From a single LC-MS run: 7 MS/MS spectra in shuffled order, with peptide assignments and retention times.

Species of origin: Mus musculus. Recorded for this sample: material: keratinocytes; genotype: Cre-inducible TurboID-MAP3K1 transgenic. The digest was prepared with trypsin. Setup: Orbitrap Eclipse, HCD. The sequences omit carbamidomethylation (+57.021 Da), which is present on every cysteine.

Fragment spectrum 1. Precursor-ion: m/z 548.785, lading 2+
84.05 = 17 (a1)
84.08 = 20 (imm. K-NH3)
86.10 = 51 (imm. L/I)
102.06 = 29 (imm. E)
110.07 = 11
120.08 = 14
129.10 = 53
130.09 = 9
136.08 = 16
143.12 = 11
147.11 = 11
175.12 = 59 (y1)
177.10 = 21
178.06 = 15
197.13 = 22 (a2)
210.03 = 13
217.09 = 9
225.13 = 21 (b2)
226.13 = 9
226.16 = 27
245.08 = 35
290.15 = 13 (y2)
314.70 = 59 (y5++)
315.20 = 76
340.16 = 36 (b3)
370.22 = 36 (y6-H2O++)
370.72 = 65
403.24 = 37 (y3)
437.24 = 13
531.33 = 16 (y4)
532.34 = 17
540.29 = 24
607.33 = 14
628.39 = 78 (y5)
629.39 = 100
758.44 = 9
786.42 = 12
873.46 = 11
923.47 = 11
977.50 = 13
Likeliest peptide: (pyro)-QLDEPKLDR (confidence 99%)
tR = 30.9 min

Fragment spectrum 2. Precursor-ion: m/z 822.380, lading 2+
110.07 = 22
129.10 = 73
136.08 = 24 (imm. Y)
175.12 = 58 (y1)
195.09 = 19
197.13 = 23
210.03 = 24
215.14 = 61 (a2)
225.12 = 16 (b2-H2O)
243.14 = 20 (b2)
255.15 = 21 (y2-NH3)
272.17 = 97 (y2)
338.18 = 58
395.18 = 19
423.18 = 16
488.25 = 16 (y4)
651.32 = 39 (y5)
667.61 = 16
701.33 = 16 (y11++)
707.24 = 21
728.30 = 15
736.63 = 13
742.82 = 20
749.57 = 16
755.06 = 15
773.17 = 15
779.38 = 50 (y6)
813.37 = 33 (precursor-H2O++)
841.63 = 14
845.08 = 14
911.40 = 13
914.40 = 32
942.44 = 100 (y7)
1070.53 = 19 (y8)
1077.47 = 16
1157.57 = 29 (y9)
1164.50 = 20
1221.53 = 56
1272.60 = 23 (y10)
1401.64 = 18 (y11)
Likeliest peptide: ELEDSKYQYSEPR (confidence 99%)
tR = 25.4 min

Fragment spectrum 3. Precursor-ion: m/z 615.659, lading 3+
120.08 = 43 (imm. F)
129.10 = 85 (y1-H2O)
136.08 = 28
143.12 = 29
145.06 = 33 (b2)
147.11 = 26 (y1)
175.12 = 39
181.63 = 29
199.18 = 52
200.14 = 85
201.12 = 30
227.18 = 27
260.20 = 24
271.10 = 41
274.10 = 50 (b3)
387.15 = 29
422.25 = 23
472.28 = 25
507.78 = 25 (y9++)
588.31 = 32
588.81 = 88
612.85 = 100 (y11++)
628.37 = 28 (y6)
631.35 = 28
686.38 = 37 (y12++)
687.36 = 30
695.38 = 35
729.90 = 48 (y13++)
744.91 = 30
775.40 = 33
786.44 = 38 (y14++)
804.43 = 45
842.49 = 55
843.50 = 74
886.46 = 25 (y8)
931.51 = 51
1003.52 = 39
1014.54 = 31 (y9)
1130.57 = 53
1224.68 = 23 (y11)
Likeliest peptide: SGEISFPIKEEPSPISK (confidence 99%)
tR = 39.8 min

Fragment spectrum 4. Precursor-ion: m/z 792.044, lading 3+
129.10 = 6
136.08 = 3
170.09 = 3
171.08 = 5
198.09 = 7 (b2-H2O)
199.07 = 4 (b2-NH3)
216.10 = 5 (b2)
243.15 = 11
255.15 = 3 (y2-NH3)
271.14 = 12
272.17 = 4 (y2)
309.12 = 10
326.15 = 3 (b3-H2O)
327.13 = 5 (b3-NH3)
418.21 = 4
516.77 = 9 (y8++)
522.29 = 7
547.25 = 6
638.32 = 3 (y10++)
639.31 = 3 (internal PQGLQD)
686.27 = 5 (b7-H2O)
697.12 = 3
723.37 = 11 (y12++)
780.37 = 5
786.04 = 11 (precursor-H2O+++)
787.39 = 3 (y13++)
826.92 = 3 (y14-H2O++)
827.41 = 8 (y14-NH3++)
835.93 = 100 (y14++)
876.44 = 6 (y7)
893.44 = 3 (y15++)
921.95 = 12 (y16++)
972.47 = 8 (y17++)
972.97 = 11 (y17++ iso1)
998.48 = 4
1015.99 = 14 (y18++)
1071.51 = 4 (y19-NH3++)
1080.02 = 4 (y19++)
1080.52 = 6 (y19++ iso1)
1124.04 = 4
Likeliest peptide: QSQSTGDPQGLQDRPSCFIPR (confidence 99%)
tR = 35.6 min

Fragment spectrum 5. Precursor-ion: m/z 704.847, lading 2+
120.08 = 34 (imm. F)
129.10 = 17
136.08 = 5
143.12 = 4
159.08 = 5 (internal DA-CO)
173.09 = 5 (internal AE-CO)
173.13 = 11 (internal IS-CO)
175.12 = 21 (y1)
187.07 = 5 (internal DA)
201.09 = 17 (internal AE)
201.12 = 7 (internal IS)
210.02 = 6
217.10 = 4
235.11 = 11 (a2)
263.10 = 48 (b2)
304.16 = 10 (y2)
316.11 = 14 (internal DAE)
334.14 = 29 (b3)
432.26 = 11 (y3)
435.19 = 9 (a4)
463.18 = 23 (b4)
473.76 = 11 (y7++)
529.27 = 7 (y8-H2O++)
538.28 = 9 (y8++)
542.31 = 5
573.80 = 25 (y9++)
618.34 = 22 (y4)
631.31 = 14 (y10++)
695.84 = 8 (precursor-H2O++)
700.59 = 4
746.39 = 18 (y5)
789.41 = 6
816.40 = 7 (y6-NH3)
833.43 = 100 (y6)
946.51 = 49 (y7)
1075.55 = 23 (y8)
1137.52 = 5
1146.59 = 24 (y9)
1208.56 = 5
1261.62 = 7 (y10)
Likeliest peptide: FDAEISQWKER (confidence 99%)
tR = 33.8 min

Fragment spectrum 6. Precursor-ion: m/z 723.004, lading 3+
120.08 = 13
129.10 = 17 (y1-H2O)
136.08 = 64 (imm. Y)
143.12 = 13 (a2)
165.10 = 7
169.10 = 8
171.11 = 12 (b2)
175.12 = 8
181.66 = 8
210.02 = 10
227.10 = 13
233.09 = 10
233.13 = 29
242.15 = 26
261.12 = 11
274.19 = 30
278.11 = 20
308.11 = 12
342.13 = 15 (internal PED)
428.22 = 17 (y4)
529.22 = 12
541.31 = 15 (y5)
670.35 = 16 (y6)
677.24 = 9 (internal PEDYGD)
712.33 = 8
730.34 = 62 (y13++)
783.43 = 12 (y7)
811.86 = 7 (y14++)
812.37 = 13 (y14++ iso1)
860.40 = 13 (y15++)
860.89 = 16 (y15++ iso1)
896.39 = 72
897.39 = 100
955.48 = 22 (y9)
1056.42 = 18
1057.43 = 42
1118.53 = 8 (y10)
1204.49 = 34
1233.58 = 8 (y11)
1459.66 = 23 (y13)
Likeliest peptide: VAYNPYPEDYGDIEIGSHK (confidence 99%)
tR = 39.8 min

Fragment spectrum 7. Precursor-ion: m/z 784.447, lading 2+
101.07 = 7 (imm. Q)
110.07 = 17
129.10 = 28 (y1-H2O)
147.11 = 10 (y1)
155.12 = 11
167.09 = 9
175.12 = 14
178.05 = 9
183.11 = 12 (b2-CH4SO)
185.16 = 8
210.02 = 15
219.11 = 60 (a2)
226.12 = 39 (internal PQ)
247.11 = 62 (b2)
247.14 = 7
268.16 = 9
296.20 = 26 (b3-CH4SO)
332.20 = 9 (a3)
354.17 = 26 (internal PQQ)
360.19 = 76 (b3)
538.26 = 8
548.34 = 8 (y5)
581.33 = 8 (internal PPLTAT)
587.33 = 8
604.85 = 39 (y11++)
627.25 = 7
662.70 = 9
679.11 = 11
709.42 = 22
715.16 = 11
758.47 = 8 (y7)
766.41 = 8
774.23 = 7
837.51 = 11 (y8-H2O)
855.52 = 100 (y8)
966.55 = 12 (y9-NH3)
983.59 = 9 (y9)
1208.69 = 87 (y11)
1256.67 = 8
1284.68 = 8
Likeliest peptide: M(ox)VIPQQPPLTATKK (confidence 99%)
tR = 28.1 min